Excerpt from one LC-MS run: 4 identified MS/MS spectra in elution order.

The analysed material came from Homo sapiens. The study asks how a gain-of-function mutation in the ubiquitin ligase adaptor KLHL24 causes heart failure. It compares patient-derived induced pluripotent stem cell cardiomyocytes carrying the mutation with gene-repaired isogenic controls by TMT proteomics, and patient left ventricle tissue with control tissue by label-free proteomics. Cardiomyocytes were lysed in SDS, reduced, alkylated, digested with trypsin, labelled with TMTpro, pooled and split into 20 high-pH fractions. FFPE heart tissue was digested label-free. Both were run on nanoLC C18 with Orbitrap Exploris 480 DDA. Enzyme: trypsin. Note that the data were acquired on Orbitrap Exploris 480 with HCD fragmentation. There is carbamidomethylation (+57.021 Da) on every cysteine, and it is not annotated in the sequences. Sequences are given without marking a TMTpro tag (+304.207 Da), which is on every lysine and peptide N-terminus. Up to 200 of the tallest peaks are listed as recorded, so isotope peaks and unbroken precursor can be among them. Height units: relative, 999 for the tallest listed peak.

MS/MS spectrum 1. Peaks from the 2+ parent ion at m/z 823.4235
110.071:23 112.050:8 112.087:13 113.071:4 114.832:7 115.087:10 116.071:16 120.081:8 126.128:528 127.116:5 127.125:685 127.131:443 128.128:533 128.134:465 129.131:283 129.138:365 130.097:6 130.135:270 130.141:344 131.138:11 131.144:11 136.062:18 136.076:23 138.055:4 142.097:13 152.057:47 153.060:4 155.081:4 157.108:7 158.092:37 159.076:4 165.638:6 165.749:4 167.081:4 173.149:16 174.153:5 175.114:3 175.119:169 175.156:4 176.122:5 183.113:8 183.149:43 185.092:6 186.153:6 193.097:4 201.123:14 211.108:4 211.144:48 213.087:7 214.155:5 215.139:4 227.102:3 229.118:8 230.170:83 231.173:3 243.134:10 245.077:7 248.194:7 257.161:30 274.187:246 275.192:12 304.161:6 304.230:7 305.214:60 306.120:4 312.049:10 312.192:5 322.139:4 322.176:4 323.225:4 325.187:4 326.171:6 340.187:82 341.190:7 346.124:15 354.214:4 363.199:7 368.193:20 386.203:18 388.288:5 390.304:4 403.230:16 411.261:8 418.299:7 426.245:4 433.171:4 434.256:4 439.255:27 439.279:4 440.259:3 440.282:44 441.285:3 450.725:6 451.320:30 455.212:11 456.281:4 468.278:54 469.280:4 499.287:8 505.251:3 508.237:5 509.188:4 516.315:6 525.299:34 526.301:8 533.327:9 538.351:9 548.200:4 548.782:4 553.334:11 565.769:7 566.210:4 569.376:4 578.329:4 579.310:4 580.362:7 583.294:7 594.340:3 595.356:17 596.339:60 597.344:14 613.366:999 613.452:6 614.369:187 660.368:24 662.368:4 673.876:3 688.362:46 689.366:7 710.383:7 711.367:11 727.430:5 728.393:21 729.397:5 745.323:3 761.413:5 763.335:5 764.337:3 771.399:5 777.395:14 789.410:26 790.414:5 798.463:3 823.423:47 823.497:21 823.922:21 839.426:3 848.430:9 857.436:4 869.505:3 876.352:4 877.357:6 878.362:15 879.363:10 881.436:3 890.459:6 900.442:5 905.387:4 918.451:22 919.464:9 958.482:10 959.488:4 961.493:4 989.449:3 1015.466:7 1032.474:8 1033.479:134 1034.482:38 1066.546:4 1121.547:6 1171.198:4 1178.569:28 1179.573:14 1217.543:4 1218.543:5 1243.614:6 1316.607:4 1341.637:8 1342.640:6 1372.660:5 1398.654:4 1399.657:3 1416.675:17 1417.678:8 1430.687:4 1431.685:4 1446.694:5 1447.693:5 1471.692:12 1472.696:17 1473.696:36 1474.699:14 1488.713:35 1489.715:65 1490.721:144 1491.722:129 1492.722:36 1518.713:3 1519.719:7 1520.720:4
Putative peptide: YGYTEDPLEVR - secure
Modifications: only the fixed ones; Elemental formula: C68[13C]7H113N15[15N]2O24; Protein: Zinc finger protein 638 (ZNF638, Q14966)
Peak identities: 112.087 is immonium R-17, 126.128 is tag reporter, 127.125 is tag reporter, 127.131 is tag reporter, 128.128 is tag reporter, 128.134 is tag reporter, 129.131 is tag reporter, 129.138 is tag reporter, 130.135 is tag reporter, 130.141 is tag reporter, 131.138 is tag reporter, 131.144 is tag reporter, 136.076 is immonium Y, 157.108 is y1-18, 158.092 is y1-17, 175.119 is y1, 176.122 is y1+i, 183.149 is int PL-28, 185.092 is int DP-28, 201.123 is int EV-28, 211.108 is int EV-18, 211.144 is int PL, 213.087 is int DP, 215.139 is int LE-28, 229.118 is int EV, 243.134 is int LE, 245.077 is int ED, 257.161 is y2-17, 274.187 is y2, 275.192 is y2+i, 305.214 is tag ion, 322.139 is int GYT, 322.176 is int PLE-18, 326.171 is int DPL, 340.187 is int PLE, 341.190 is int PLE+i, 346.124 is int TED, 386.203 is y3-17, 403.230 is y3, 439.255 is int PLEV, 440.259 is int PLEV+i, 440.282 is a1, 441.285 is a1+i, 455.212 is int EDPL, 468.278 is b1, 469.280 is b1+i, 499.287 is y4-17, 509.188 is int YTED, 516.315 is y4, 525.299 is b2, 526.301 is b2+i, 595.356 is y5-18, 596.339 is y5-17, 597.344 is y5-17+i, 613.366 is y5, 614.369 is y5+i, 660.368 is a3, 688.362 is b3, 689.366 is b3+i, 710.383 is y6-18, 711.367 is y6-17, 728.393 is y6, 729.397 is y6+i, 761.413 is a4, 771.399 is b4-18, 789.410 is b4, 790.414 is b4+i, 823.423 is precursor(2+), 823.922 is precursor(2+)+i, 839.426 is y7-18, 857.436 is y7, 890.459 is a5, 900.442 is b5-18, 918.451 is b5, 958.482 is y8, 959.488 is y8+i, 1015.466 is b6-18, 1033.479 is b6, 1034.482 is b6+i, 1121.547 is y9, 1178.569 is y10, 1179.573 is y10+i, 1243.614 is b8, 1372.660 is b9

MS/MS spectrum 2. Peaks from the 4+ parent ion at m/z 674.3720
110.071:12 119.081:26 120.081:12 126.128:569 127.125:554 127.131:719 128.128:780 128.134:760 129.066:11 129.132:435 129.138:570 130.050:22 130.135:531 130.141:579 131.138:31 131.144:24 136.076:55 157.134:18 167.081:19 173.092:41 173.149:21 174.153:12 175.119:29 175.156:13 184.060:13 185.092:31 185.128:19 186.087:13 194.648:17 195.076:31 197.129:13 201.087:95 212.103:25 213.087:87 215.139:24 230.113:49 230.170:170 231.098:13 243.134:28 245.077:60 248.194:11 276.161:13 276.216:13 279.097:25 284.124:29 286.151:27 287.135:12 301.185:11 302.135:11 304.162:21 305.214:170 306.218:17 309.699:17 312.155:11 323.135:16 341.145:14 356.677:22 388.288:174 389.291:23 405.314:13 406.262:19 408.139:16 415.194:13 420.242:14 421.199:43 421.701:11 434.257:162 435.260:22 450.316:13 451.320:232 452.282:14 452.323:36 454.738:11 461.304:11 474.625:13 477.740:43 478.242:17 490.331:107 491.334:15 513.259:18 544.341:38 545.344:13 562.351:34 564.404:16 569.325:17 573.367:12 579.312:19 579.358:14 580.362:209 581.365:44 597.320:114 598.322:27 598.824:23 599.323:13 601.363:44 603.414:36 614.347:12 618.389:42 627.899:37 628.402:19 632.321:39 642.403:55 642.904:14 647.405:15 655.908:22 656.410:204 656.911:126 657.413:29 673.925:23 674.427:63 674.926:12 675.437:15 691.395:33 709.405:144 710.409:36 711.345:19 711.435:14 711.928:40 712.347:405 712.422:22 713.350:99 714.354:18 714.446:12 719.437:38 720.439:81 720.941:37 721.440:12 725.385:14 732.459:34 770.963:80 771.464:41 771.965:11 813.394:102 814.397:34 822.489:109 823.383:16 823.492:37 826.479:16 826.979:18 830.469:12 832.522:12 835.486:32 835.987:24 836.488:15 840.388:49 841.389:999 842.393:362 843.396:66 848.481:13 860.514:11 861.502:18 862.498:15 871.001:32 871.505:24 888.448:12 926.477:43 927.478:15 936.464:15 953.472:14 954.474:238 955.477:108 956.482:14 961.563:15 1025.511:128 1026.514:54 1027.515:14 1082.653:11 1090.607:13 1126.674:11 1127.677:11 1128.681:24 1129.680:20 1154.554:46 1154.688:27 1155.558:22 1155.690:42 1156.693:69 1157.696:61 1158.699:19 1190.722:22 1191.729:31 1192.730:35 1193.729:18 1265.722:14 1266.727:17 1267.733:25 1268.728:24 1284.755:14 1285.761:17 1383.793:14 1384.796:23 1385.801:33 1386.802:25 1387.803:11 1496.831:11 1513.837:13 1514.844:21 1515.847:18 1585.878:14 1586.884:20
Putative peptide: EYDELAETQGKLEEK - secure
Modifications: only the fixed ones; Elemental formula: C100[13C]21H195N21[15N]6O40; Protein: Lysine-specific histone demethylase 1A (KDM1A, O60341)
Peak identities: 126.128 is tag reporter, 127.125 is tag reporter, 127.131 is tag reporter, 128.128 is tag reporter, 128.134 is tag reporter, 129.132 is tag reporter, 129.138 is tag reporter, 130.135 is tag reporter, 130.141 is tag reporter, 131.138 is tag reporter, 131.144 is tag reporter, 136.076 is immonium Y, 157.134 is int LA-28, 173.092 is int AE-28, 185.128 is int LA, 186.087 is int QG, 201.087 is int AE, 212.103 is int TQ-18, 213.087 is int ET-18, 215.139 is int EL-28, 230.113 is int TQ, 231.098 is int ET, 243.134 is int EL, 245.077 is int DE, 279.097 is int YD, 284.124 is int AET-18, 287.135 is int TQG, 302.135 is int AET, 305.214 is tag ion, 306.218 is tag ion+i, 406.262 is a1, 408.139 is int YDE, 434.257 is b1, 435.260 is b1+i, 451.320 is y1, 452.323 is y1+i, 490.331 is int GK, 491.334 is int GK+i, 562.351 is y2-18, 569.325 is a2, 579.312 is b2-18, 580.362 is y2, 581.365 is y2+i, 597.320 is b2, 598.322 is b2+i, 599.323 is b2+2i, 603.414 is int GKL, 618.389 is int QGK, 627.899 is y5(2+), 628.402 is y5(2+)+i, 647.405 is y6-18(2+), 656.410 is y6(2+), 656.911 is y6(2+)+i, 657.413 is y6(2+)+2i, 675.437 is int KLE, 691.395 is y3-18, 709.405 is y3, 710.409 is y3+i, 711.435 is y7-18(2+), 711.928 is y7-17(2+), 712.347 is b3, 713.350 is b3+i, 714.354 is b3+2i, 719.437 is int TQGK, 720.439 is y7(2+), 720.941 is y7(2+)+i, 721.440 is y7(2+)+2i, 732.459 is int GKLE, 770.963 is y8(2+), 771.464 is y8(2+)+i, 771.965 is y8(2+)+2i, 813.394 is a4, 814.397 is a4+i, 822.489 is y4, 823.383 is b4-18, 823.492 is y4+i, 826.479 is y9-18(2+), 826.979 is y9-17(2+), 835.486 is y9(2+), 835.987 is y9(2+)+i, 836.488 is y9(2+)+2i, 841.389 is b4, 842.393 is b4+i, 843.396 is b4+2i, 871.001 is y10(2+), 871.505 is y10(2+)+i, 926.477 is a5, 927.478 is a5+i, 936.464 is b5-18, 954.474 is b5, 955.477 is b5+i, 956.482 is b5+2i, 1025.511 is b6, 1026.514 is b6+i, 1027.515 is b6+2i, 1154.554 is b7, 1155.558 is b7+i

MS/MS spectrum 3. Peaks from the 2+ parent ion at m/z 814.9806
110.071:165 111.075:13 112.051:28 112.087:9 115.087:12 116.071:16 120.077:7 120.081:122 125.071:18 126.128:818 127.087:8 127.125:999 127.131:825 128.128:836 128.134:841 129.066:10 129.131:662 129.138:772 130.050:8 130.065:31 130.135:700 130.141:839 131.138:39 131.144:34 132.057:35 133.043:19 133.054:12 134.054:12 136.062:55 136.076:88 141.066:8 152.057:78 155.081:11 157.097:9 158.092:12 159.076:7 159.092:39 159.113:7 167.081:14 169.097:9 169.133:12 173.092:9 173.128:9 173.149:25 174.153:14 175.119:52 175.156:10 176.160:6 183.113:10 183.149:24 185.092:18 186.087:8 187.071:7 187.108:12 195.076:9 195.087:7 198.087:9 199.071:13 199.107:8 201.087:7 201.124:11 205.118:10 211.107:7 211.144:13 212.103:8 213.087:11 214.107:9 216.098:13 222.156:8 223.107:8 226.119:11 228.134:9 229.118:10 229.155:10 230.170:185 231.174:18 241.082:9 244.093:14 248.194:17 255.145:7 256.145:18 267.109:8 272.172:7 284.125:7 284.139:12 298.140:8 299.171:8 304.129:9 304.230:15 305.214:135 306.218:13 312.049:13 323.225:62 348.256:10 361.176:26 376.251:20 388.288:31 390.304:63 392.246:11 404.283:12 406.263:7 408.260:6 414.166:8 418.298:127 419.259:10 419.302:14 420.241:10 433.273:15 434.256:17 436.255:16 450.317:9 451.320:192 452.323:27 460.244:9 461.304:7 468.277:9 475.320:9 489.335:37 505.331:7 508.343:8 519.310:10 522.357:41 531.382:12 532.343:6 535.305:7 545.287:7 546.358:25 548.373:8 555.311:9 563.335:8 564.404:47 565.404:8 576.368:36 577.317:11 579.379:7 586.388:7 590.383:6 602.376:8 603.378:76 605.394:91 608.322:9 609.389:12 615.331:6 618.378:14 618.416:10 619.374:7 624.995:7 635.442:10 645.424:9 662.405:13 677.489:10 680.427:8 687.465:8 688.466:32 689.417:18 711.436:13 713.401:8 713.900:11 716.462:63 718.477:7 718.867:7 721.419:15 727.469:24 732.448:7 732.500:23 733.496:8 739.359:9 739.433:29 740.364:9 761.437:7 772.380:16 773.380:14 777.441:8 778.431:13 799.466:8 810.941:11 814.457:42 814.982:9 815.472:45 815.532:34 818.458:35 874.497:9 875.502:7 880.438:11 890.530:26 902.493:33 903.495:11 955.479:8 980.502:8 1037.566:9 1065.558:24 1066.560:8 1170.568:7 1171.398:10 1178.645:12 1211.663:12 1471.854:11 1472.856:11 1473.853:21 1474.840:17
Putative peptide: IASYYYLK - secure
Modifications: only the fixed ones; Elemental formula: C67[13C]14H123N11[15N]4O19; Protein: Activating signal cointegrator 1 complex subunit 3 (ASCC3, Q8N3C0)
Peak identities: 126.128 is tag reporter, 127.125 is tag reporter, 127.131 is tag reporter, 128.128 is tag reporter, 128.134 is tag reporter, 129.131 is tag reporter, 129.138 is tag reporter, 130.135 is tag reporter, 130.141 is tag reporter, 131.138 is tag reporter, 131.144 is tag reporter, 136.076 is immonium Y, 305.214 is tag ion, 306.218 is tag ion+i, 390.304 is a1, 414.166 is int SYY, 418.298 is b1, 419.302 is b1+i, 451.320 is y1, 452.323 is y1+i, 489.335 is b2, 548.373 is a3, 564.404 is y2, 565.404 is y2+i, 576.368 is b3, 711.436 is a4, 721.419 is b4-18, 727.469 is y3, 739.433 is b4, 814.982 is precursor(2+), 874.497 is a5, 875.502 is a5+i, 890.530 is y4, 902.493 is b5, 903.495 is b5+i, 1037.566 is a6, 1065.558 is b6, 1066.560 is b6+i, 1178.645 is b7, 1211.663 is y7

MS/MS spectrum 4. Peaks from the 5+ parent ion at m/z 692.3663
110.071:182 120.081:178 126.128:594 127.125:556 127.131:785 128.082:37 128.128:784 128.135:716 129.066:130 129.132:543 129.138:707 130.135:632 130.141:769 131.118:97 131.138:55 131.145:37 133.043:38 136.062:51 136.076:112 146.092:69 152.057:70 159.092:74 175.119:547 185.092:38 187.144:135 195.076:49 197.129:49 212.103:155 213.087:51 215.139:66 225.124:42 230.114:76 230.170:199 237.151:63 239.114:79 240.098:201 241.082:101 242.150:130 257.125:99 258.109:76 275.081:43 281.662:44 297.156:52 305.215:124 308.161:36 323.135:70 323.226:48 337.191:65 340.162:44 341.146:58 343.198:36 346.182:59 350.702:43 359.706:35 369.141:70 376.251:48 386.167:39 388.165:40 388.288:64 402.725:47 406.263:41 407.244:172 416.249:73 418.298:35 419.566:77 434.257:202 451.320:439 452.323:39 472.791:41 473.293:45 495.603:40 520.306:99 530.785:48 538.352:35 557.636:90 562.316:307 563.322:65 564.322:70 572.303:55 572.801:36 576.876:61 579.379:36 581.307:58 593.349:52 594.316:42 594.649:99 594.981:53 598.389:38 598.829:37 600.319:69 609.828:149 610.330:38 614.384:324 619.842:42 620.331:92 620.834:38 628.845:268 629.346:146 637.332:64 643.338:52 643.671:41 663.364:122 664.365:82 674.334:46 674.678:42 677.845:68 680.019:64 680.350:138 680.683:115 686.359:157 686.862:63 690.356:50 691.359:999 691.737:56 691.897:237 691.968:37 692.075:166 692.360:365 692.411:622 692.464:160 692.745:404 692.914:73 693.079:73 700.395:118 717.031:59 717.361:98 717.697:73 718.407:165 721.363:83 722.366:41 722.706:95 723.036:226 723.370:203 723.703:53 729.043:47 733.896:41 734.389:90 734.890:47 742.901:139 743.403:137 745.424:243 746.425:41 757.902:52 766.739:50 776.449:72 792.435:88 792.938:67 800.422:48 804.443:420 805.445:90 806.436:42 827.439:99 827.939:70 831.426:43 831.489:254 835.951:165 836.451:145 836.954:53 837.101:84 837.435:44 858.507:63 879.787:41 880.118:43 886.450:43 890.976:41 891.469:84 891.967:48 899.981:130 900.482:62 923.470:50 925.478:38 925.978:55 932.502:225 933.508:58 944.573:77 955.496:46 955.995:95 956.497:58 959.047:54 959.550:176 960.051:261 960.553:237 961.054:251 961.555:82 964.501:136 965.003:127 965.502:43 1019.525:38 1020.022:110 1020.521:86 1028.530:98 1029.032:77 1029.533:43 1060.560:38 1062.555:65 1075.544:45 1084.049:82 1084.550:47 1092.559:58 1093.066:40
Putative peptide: EQELQQTLQQEQSVLDQLRGEAEAARR - secure
Modifications: only the fixed ones; Elemental formula: C137[13C]7H242N44[15N]2O52; Protein: Plectin (PLEC, Q15149)
Peak identities: 126.128 is tag reporter, 127.125 is tag reporter, 127.131 is tag reporter, 128.128 is tag reporter, 128.135 is tag reporter, 129.132 is tag reporter, 129.138 is tag reporter, 130.135 is tag reporter, 130.141 is tag reporter, 131.138 is tag reporter, 131.145 is tag reporter, 175.119 is y1, 237.151 is y4(2+), 240.098 is int GEA-18, 258.109 is int GEA, 305.215 is tag ion, 337.191 is y6(2+), 343.198 is int QTL, 386.167 is int QQE, 406.263 is a1, 419.566 is y11(3+), 434.257 is b1, 473.293 is y4, 495.603 is y13(3+), 557.636 is y15(3+), 562.316 is b2, 563.322 is b2+i, 600.319 is y16(3+), 619.842 is y11-18(2+), 620.331 is y11-17(2+), 620.834 is y11-17(2+)+i, 628.845 is y11(2+), 629.346 is y11(2+)+i, 643.338 is y17(3+), 643.671 is y17(3+)+i, 663.364 is a3, 664.365 is a3+i, 674.334 is b3-17, 677.845 is y12-17(2+), 686.359 is y12(2+), 686.862 is y12(2+)+i, 692.360 is precursor(5+), 733.896 is y13-18(2+), 734.389 is y13-17(2+), 734.890 is y13-17(2+)+i, 742.901 is y13(2+), 743.403 is y13(2+)+i, 776.449 is a4, 792.435 is y14(2+), 792.938 is y14(2+)+i, 804.443 is b4, 805.445 is b4+i, 827.439 is y15-17(2+), 827.939 is y15-17(2+)+i, 835.951 is y15(2+), 836.451 is y15(2+)+i, 836.954 is y15(2+)+2i, 890.976 is y16-18(2+), 891.469 is y16-17(2+), 891.967 is y16-17(2+)+i, 899.981 is y16(2+), 900.482 is y16(2+)+i, 932.502 is b5, 933.508 is b5+i, 955.496 is y17-18(2+), 955.995 is y17-17(2+), 956.497 is y17-17(2+)+i, 964.501 is y17(2+), 965.003 is y17(2+)+i, 965.502 is y17(2+)+2i, 1019.525 is y18-18(2+), 1020.022 is y18-17(2+), 1020.521 is y18-17(2+)+i, 1028.530 is y18(2+), 1029.032 is y18(2+)+i, 1029.533 is y18(2+)+2i, 1060.560 is b6, 1084.049 is y19-17(2+), 1084.550 is y19-17(2+)+i, 1092.559 is y19(2+), 1093.066 is y19(2+)+i
Probably co-isolated: AGSPTLLNCLMYK (3+), giving 451.320 is y1, 520.306 is b3, 614.384 is y2, 718.407 is b5, 745.424 is y3, 831.489 is b6, 858.507 is y4, 944.573 is b7